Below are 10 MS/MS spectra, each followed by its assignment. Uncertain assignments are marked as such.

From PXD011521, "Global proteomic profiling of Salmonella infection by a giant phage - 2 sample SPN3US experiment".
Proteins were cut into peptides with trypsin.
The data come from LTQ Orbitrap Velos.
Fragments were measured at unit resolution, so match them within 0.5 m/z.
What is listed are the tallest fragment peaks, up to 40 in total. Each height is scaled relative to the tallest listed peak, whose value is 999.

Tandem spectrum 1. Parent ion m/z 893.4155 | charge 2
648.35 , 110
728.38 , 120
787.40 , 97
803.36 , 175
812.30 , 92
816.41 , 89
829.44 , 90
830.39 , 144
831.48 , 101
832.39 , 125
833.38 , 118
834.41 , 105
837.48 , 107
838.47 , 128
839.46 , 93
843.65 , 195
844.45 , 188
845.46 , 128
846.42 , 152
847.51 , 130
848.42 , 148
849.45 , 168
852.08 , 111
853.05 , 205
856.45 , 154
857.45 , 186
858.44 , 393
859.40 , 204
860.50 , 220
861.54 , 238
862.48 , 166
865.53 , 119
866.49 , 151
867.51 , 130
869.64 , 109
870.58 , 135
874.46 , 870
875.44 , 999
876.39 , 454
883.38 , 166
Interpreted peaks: none made
Candidates, best first: not identified

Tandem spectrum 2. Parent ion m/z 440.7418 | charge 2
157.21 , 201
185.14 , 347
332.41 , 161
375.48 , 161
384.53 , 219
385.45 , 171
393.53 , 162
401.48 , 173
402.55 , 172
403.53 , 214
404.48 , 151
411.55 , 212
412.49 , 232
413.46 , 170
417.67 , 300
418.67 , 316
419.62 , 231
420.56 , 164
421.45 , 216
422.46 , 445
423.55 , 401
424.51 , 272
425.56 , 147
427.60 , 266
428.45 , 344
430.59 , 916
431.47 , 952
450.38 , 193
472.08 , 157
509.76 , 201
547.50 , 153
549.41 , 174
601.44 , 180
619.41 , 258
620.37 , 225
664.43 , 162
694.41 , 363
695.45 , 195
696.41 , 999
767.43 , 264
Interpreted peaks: none made
Candidates, best first: none found

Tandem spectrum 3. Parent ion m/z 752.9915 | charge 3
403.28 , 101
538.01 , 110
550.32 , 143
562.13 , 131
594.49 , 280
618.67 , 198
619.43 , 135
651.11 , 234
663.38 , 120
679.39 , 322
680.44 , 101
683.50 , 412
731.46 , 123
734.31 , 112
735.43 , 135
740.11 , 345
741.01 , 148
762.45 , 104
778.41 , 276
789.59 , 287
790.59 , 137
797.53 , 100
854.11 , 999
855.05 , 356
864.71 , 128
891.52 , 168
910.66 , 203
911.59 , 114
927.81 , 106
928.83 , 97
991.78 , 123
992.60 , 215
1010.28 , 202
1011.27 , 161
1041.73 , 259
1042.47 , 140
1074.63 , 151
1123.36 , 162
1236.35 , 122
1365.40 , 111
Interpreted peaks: none made
Candidates, best first: unassigned

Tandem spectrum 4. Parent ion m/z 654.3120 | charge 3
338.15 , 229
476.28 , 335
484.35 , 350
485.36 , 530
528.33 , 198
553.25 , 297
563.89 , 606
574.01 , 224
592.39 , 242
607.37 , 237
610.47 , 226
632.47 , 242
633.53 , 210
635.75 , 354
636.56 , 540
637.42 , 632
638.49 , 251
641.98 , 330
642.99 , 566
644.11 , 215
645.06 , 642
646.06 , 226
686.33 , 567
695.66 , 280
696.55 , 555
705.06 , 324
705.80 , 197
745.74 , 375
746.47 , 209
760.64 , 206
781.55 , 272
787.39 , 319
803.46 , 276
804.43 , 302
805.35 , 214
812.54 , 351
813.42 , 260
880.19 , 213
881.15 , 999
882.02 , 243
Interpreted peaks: none made
Candidates, best first: unassigned

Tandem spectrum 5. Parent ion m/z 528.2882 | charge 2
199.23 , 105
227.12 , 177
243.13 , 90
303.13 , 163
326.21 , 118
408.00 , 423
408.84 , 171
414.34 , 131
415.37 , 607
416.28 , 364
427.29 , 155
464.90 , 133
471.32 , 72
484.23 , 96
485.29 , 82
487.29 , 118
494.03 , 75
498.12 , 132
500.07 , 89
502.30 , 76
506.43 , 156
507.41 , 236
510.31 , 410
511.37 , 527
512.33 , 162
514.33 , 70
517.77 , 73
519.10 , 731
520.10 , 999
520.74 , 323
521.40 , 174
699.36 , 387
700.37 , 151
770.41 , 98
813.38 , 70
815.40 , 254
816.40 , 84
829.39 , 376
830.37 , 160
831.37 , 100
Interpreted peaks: none made
Candidates, best first: no reliable match

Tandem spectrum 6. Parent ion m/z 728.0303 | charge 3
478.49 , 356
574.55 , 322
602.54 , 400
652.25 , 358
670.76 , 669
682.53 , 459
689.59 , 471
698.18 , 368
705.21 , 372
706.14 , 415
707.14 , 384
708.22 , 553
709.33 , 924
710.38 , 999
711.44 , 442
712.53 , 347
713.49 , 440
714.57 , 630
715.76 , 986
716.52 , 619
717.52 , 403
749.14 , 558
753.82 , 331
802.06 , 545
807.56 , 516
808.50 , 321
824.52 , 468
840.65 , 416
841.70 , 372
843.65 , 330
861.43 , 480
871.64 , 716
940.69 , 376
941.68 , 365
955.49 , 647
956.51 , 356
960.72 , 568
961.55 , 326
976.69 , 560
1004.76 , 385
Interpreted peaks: none made
Candidates, best first: unassigned

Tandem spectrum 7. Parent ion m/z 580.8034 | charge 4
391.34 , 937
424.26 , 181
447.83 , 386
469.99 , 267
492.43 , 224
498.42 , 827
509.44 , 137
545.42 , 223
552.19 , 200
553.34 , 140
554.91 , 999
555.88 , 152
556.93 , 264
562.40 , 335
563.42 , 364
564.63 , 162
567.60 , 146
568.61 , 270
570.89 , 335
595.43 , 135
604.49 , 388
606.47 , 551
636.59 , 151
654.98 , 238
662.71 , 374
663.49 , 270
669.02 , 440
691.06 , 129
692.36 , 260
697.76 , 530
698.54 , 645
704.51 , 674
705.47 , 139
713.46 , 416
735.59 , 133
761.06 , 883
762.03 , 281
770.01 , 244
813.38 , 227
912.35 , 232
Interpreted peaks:
554.91,y9(2+)
391.34,y6(2+)
761.06,b15-H2O(2+)
498.42,y4 or y8(2+)
704.51,y12(2+)
698.54,y19(3+)
606.47,b12(2+)
669.02,y11(2+)
713.46,b14(2+)
604.49,y10(2+)
662.71,b13(2+)
556.93,b11(2+)
770.01,b15(2+)
912.35,b9
813.38,b8
492.43,b10(2+)
595.43,y5
Candidates, best first:
  LIVEGDDAVAEVLTLWPHADR selected as M+1 (prob. 0.90)

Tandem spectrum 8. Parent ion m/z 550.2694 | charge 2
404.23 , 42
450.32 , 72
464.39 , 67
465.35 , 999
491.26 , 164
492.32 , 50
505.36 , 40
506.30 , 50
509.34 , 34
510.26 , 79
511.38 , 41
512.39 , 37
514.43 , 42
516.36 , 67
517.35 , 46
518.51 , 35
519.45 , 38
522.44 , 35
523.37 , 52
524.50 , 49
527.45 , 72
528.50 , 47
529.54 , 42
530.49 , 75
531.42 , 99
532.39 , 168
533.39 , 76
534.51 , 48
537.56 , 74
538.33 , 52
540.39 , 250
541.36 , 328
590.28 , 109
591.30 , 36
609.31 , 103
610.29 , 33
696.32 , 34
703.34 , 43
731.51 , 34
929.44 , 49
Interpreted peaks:
541.36,parent-H2O(2+)
491.26,y5
590.28,y6
609.31,b6
510.26,b5
703.34,y7
610.29,b6 isotope
Candidates, best first:
  [Gln->pyro-Glu]-QGVEIVDSGGR (prob. 0.65)

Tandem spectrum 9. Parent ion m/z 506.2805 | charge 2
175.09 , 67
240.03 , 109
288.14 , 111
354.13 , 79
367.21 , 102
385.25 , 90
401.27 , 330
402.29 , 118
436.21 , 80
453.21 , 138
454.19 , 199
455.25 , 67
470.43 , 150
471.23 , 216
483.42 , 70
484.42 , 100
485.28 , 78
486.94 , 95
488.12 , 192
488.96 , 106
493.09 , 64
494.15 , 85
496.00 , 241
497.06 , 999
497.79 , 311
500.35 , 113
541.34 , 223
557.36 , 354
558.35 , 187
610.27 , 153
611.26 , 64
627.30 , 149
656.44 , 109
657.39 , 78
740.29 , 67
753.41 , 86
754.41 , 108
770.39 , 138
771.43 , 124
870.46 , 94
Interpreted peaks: none made
Candidates, best first: none found

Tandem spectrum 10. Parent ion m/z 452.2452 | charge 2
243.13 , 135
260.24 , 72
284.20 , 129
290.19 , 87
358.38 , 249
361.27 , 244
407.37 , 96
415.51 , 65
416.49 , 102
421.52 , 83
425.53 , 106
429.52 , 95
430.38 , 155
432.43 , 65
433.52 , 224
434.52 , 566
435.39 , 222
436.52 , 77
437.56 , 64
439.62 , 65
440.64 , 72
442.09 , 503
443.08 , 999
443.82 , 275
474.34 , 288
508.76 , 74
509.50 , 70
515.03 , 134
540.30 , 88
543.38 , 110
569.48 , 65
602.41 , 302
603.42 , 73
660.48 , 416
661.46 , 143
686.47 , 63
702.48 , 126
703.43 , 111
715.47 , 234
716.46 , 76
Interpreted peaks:
443.08,parent-H2O(2+)
602.41,y5
474.34,y4
358.38,y6(2+)
361.27,y3
715.47,y6
430.38,b4
284.20,b3-H2O
543.38,b5
290.19,y2
716.46,y6 isotope
603.42,y5 isotope
Candidates, best first:
  STLQLADR (prob. 0.85)